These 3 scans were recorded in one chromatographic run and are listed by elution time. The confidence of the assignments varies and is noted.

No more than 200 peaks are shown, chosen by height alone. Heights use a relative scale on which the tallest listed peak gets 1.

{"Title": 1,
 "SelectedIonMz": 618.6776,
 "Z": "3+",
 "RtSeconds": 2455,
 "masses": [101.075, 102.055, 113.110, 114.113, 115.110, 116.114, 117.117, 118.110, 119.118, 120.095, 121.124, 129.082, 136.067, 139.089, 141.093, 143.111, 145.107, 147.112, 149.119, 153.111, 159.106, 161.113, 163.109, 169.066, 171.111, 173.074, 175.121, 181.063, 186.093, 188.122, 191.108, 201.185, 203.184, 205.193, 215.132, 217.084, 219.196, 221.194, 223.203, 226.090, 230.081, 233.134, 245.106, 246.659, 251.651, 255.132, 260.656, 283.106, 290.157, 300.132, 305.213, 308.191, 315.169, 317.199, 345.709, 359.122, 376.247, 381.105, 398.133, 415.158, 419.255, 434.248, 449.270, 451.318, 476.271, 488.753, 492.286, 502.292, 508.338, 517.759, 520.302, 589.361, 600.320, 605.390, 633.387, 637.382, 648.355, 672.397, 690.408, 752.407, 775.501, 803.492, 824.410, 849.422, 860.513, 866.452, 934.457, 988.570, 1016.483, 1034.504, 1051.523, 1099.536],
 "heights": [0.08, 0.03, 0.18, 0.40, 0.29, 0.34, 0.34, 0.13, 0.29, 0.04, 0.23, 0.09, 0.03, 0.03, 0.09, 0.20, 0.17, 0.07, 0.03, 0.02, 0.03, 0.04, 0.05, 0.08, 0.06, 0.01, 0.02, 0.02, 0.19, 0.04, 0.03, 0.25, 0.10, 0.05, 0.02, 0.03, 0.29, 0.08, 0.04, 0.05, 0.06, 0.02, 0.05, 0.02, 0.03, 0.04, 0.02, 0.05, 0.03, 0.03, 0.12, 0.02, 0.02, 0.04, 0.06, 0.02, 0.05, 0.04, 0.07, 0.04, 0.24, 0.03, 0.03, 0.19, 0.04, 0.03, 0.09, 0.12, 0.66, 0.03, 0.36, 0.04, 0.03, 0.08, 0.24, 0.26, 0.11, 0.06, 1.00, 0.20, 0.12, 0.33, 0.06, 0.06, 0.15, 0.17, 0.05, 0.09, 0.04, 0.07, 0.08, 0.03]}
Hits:
#1 (itraq8)-NTLGIGQNDEGK(itraq8): 99%
Modified residues: an iTRAQ 8-plex tag on the N-terminus and an iTRAQ 8-plex tag on K12; Calculated monoisotopic mass: 1853.0104 Da; Precursor error: +0.3 ppm; Matched intensity: 65%
Peak labels:
| m/z | ion |
|---|---|
| 102.055 | imm E |
| 113.110 | tag reporter |
| 114.113 | tag reporter |
| 115.110 | tag reporter |
| 116.114 | tag reporter |
| 117.117 | tag reporter |
| 118.110 | tag reporter |
| 119.118 | tag reporter |
| 171.111 | int(LG) |
| 300.132 | int(GQN) |
| 305.213 | intact tag |
| 359.122 | int(NDE) |
| 415.158 | int(GQND) |
| 419.255 | b_1 |
| 451.318 | y_1 |
| 488.753 | y_6-H2O(2+) |
| 502.292 | b_2-H2O |
| 508.338 | y_2 |
| 517.759 | y_7-NH3(2+) |
| 520.302 | b_2 |
| 605.390 | a_3 |
| 633.387 | b_3 |
| 637.382 | y_3 |
| 672.397 | b_4-H2O |
| 690.408 | b_4 |
| 752.407 | y_4 |
| 775.501 | a_5 |
| 803.492 | b_5 |
| 849.422 | y_5-NH3 |
| 860.513 | b_6 |
| 866.452 | y_5 |
| 988.570 | b_7 |
| 1034.504 | y_7-NH3 |
| 1051.523 | y_7 |

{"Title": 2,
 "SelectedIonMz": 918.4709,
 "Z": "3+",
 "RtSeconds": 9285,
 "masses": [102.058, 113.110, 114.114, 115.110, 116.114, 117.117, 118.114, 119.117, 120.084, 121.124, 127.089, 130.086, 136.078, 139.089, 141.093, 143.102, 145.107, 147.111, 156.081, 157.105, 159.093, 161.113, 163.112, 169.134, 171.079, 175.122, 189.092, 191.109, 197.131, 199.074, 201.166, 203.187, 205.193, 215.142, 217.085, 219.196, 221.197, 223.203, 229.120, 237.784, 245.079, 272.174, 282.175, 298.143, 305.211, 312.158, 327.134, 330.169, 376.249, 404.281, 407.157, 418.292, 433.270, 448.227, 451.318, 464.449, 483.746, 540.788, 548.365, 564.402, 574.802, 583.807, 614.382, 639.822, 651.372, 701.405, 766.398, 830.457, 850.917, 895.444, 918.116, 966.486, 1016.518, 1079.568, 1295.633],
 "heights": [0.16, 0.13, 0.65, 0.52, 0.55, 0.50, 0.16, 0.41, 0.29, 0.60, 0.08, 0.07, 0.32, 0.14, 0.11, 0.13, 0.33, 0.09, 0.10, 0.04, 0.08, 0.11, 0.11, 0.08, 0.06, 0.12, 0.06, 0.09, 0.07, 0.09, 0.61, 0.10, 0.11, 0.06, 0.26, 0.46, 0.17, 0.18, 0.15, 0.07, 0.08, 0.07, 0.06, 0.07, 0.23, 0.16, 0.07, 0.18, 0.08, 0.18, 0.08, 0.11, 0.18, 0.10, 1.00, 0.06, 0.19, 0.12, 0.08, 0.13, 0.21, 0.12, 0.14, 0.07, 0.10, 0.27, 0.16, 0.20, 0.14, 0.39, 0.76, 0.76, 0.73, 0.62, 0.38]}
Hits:
#1 (itraq8)-QAFDEAISELDTLGEESYK(itraq8): 99%
Modified residues: an iTRAQ 8-plex tag on the N-terminus and an iTRAQ 8-plex tag on K19; Calculated monoisotopic mass: 2752.3904 Da; Precursor error: +0.2 ppm; Matched intensity: 50%
Peak labels:
| m/z | ion |
|---|---|
| 113.110 | tag reporter |
| 114.114 | tag reporter |
| 115.110 | tag reporter |
| 116.114 | tag reporter |
| 117.117 | tag reporter |
| 118.114 | tag reporter |
| 119.117 | tag reporter |
| 136.078 | imm Y |
| 305.211 | intact tag |
| 433.270 | b_1 |
| 451.318 | y_1 |
| 614.382 | y_2 |
| 651.372 | b_3 |
| 701.405 | y_3 |
| 766.398 | b_4 |
| 830.457 | y_4 |
| 895.444 | b_5 |
| 966.486 | b_6 |
| 1016.518 | y_6 |
| 1079.568 | b_7 |
| 1295.633 | b_9 |

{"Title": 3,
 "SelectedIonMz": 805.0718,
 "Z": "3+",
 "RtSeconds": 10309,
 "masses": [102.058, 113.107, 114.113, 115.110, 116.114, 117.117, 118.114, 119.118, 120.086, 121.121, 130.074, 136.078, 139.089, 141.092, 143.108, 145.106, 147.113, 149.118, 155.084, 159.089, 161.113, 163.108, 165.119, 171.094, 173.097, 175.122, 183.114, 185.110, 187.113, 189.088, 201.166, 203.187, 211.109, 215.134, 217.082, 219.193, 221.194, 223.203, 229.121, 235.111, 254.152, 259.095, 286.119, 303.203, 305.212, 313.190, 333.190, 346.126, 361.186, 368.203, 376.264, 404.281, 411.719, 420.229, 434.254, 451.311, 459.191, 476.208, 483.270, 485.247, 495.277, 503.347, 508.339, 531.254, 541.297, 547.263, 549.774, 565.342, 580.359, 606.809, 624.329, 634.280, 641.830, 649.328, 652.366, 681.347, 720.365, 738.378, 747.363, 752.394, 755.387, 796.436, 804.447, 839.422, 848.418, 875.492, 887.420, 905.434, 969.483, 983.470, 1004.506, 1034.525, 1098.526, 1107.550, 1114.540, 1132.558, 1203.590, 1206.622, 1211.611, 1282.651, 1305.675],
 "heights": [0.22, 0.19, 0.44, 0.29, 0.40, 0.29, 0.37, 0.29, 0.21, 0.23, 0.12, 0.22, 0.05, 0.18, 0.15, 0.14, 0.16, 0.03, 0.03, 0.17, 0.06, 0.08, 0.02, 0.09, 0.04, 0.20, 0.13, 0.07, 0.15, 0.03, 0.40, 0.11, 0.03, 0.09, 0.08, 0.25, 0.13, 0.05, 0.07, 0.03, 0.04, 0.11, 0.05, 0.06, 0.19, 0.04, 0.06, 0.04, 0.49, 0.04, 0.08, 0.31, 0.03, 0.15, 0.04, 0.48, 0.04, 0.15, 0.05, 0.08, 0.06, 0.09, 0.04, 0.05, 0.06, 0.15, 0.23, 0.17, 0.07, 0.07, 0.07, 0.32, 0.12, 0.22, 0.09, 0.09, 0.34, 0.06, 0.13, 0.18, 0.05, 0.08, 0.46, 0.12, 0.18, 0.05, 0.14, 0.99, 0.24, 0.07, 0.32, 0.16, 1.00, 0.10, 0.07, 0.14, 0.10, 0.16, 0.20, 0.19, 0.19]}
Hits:
#1 (itraq8)-M(ox)ISTSEEIAQVGTISANGER: 60%
Peak labels:
| m/z | ion |
|---|---|
| 113.107 | tag reporter |
| 114.113 | tag reporter |
| 115.110 | tag reporter |
| 116.114 | tag reporter |
| 117.117 | tag reporter |
| 118.114 | tag reporter |
| 119.118 | tag reporter |
| 121.121 | tag reporter |
| 175.122 | y_1 |
| 305.212 | intact tag |
| 313.190 | int(IAQ) |
| 346.126 | int(SEE) |
| 361.186 | y_3 |
| 565.342 | b_2 |
| 652.366 | b_3 |
| 887.420 | y_9-NH3 |
| 969.483 | b_6 |
| 1098.526 | b_7 |
| 1114.540 | y_11-NH3 |
| 1211.611 | b_8 |
| 1282.651 | b_9 |

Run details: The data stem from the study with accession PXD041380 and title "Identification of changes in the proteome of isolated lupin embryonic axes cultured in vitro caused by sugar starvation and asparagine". Species in the dataset: Lupinus albus and Lupinus mutabilis. Recorded for this sample: material: embryonic axes; time: 96 h in vitro culture; medium: Heller medium. Proteins were proteolysed with trypsin. Spectra were acquired on Q Exactive.